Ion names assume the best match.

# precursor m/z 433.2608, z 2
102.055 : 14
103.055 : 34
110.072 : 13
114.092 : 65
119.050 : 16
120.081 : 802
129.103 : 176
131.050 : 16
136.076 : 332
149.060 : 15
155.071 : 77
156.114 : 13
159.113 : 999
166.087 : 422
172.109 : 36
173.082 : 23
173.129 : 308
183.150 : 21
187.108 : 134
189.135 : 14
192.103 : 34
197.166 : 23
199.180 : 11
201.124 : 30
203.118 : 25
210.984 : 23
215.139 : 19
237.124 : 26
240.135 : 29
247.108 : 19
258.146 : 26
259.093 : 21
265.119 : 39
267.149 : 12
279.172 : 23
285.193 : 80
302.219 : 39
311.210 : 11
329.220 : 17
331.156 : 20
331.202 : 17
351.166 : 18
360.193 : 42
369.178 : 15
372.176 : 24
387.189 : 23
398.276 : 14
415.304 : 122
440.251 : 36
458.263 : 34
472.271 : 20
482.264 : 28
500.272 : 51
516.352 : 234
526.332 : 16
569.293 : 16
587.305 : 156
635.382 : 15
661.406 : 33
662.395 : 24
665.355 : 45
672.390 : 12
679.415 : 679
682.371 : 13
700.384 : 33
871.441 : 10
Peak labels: 189.135 y1 +R[Methyl], 302.219 y2 +L, 415.304 y3 +I, 516.352 y4 +T, 679.415 y5 +Y, 187.108 b2 +SV, 172.109 y1-NH3, 285.193 y2-NH3, 398.276 y3-NH3, 661.406 y5-H2O, 662.395 y5-NH3, 331.202 y5-H2O²⁺, 159.113 a2, 215.139 int. TI, 237.124 int. YT-CO, 247.108 int. YT-H2O, 265.119 int. YT, 136.076 Y immonium
Peptide candidates:
#1 SVYTILR[Methyl] | 90%
Error: +0.2 ppm; Matched intensity: 49%; Backbone bonds with an ion: 5 of 6; Protein: Small ribosomal subunit protein uS10 (rpsJ, P21471); Taxon: Bacillus subtilis

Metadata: The sample derives from Bacillus subtilis subsp. subtilis str. 168. The sample: strain: 168. Digestion protease: trypsin. Data were collected on Q Exactive.